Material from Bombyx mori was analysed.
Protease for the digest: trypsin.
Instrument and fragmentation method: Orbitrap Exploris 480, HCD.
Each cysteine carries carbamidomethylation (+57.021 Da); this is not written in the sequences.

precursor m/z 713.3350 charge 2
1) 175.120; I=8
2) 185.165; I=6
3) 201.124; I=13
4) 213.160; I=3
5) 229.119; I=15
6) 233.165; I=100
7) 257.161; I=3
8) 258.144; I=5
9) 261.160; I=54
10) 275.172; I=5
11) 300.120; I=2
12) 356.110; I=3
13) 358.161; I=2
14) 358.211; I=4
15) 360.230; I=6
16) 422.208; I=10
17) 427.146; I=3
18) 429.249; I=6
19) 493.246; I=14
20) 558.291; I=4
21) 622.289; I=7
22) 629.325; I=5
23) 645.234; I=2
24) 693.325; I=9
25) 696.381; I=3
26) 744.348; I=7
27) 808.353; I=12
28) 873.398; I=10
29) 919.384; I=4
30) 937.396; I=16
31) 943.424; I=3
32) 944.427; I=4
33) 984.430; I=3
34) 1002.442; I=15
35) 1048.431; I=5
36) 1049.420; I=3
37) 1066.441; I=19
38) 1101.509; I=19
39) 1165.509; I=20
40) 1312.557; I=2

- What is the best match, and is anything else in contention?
  FIVEEDAEAM[Oxidation]QK 99%

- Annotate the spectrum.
  233.165 [a2], 261.160 [b2], 1165.509 [y10], 1066.441 [y9], 1101.509 [y10-CH4SO], 937.396 [y8], 1002.442 [y9-CH4SO], 229.119 [internal VE], 493.246 [y4], 201.124 [internal VE-CO], 808.353 [y7], 422.208 [y3], 873.398 [y8-CH4SO], 693.325 [y6], 622.289 [y5], 185.165 [internal IV-CO], 360.230 [b3], 429.249 [y4-CH4SO], 258.144 [y2-NH3], 629.325 [y6-CH4SO], 1048.431 [y9-H2O], 275.172 [y2], 358.211 [y3-CH4SO], 558.291 [y5-CH4SO], 919.384 [y8-H2O], 257.161 [y2-H2O], 1049.420 [y9-NH3], 213.160 [internal IV], 358.161 [internal VEE]

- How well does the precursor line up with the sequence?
  A theoretical m/z of 713.3319 puts the error at +4.3 ppm.

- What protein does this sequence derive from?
  Troponin C (733030, Q1HPK1), residues 83 to 94; number of other genes with the same peptide: 1.

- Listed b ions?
  b2 and b3.

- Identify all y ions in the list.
  y2, y3, y4, y5, y6, y7, y8, y9 and y10.